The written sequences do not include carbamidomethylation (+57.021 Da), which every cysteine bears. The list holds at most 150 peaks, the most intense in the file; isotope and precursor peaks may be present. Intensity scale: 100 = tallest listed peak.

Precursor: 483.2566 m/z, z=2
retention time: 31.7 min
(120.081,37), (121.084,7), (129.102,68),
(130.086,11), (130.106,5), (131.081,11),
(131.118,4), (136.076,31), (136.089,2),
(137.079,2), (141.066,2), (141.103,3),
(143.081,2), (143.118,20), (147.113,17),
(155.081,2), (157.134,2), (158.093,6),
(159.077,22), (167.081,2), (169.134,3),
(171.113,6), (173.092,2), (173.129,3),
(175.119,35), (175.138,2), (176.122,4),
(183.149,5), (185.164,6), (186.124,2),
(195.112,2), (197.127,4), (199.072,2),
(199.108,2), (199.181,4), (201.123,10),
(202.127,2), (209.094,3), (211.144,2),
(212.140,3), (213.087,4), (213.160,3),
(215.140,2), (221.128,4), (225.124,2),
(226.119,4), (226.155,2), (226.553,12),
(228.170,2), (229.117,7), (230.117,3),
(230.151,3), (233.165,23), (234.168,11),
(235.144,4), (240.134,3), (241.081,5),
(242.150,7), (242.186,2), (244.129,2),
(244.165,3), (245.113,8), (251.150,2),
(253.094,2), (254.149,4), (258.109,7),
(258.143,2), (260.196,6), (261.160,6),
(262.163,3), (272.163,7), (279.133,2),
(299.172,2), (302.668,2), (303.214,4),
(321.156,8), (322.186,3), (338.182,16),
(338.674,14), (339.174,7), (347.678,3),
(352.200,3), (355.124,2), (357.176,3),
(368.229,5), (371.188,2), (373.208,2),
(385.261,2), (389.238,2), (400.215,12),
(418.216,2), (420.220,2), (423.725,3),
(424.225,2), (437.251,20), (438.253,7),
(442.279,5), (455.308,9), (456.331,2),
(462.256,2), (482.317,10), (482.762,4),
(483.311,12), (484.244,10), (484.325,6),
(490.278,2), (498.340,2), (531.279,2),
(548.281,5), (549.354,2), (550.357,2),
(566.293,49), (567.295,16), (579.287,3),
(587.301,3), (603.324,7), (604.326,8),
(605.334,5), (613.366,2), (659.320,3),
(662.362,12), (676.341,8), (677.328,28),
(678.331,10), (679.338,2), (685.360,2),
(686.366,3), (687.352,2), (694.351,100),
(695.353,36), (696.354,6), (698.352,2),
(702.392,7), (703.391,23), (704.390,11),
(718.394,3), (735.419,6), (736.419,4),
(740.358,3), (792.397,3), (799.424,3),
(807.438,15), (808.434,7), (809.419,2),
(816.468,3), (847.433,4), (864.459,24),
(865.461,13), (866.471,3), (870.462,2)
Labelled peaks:
mz,ion
694.351,y5
566.293,y4
695.353,y5 iso1
175.119,y1
136.076,immonium Y
677.328,y5-NH3
864.459,y7
159.077,b2
437.251,y3
143.118,int. GI-CO
567.295,y4 iso1
338.182,y2
807.438,y6
338.674,y5-H2O^2
865.461,y7 iso1
400.215,b4
131.081,a2
201.123,int. EV-CO
678.331,y5-NH3 iso1
321.156,y2-NH3
676.341,y5-H2O
242.150,int. IQ
272.163,b3
808.434,y6 iso1
229.117,int. EV
339.174,y5-H2O^2 iso1
258.109,int. QE
438.253,y3 iso1
158.093,y1-NH3
171.113,int. GI
696.354,y5 iso2
548.281,y4-H2O
254.149,b3-H2O
847.433,y7-NH3
176.122,y1 iso1
866.471,y7 iso2
347.678,y5^2
423.725,y7-H2O^2
357.176,int. QEV
244.165,a3
299.172,int. GIQ
141.066,b2-H2O
679.338,y5-NH3 iso2
420.220,y3-NH3
424.225,y7-H2O^2 iso1
137.079,immonium Y iso1
202.127,int. EV-CO iso1
Best match: TGIQEVYR
Match confidence: 99%
Could also be: none found
Molecular formula: C42H68N12O14
Precursor mass error: +0.9 ppm
Intensity explained: 53%
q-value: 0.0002
From protein: Uncharacterized protein (Ferpe_1313, H9UCZ7)
Position in protein: 228-235
Organism: Fervidobacterium pennivorans
Stretches of unproven order: none

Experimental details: This sample is of Fervidobacterium pennivorans DSM 9078 origin. Sample details: strain: DSM 9078; genome: CP003260. The enzyme used for digestion was trypsin. Instrument: Orbitrap Exploris 480.